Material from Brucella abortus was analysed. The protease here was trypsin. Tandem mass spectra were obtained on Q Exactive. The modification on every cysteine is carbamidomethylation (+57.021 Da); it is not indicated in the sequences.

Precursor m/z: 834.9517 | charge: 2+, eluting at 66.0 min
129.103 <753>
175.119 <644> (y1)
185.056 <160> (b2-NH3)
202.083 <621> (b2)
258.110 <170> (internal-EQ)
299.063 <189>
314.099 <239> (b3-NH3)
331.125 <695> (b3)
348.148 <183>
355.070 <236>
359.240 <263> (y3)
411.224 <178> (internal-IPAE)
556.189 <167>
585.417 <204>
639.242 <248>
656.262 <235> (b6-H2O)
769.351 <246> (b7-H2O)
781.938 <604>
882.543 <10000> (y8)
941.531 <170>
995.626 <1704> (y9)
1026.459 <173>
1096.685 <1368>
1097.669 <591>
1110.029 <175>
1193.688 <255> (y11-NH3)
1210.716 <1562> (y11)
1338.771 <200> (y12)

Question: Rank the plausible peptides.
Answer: SNEQNTIPAELLALR
Estimated probability: 99%
Could also be: none close

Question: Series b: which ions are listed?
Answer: b2 and b3.